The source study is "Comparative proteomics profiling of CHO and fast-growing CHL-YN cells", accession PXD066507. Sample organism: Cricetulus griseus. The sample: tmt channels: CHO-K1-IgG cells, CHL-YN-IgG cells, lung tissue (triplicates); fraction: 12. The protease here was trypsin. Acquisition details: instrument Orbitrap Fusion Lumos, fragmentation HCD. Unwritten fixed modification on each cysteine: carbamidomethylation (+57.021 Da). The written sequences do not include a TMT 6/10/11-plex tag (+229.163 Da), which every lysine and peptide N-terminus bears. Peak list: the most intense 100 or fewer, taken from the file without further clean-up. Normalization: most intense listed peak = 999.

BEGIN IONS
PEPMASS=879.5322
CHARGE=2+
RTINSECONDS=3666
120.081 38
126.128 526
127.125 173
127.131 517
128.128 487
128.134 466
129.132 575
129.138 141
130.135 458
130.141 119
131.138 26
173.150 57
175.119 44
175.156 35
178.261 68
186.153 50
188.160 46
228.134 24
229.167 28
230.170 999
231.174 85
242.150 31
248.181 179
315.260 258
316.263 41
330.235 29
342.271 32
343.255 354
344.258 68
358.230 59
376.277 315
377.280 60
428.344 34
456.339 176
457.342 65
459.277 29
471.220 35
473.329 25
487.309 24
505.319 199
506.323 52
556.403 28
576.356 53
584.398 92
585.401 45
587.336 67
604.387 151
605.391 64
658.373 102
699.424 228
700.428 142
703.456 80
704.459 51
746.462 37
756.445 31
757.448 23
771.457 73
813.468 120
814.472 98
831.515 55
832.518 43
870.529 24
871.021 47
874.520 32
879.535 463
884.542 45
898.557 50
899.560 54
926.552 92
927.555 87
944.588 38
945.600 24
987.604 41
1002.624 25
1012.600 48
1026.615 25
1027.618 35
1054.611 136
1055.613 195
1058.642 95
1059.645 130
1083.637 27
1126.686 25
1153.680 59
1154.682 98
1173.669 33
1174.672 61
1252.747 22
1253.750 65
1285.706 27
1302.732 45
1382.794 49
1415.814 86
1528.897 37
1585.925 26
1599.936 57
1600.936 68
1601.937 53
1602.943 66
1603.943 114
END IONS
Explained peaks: {"126.128": "reporter ion", "127.125": "reporter ion", "127.131": "reporter ion", "128.128": "reporter ion", "128.134": "reporter ion", "129.132": "reporter ion", "129.138": "reporter ion", "130.135": "reporter ion", "130.141": "reporter ion", "131.138": "reporter ion", "230.170": "whole tag", "231.174": "whole tag iso1", "242.150": "internal AVA", "330.235": "a1", "358.230": "b1", "376.277": "y1", "377.280": "y1 iso1", "459.277": "b2", "487.309": "y2-18", "505.319": "y2", "506.323": "y2 iso1", "576.356": "y3", "587.336": "b3", "658.373": "b4", "746.462": "y5", "771.457": "b5", "870.529": "precursor-18^2", "871.021": "precursor-17^2", "874.520": "y6", "879.535": "precursor^2", "884.542": "b6", "987.604": "y7", "1012.600": "b7", "1083.637": "b8", "1253.750": "b10", "1382.794": "b11"}
Plausible peptides: {"QTQAILQAVAEK": 0.99}
Modified residues: only the fixed ones | Formula: C72[13C]8H138N18[15N]2O23 | Calculated monoisotopic mass: 1757.0453 Da | Intensity explained: 58% | Backbone bonds with an ion: 11 of 11 | From protein: A kinase anchor protein 12 (Akap12, A0A8C2MXL0) | Location: 1018-1029
Probable second peptide in the scan: ILQDGGLQVVEK [z=2] - b2 456.339, b3 584.398, y3 604.387, b4 699.424, y4 703.456, b5 756.445, b6 813.468, y5 831.515, b7 926.552, b8 1054.611, y8 1058.642, b9 1153.680, y9 1173.669, b10 1252.747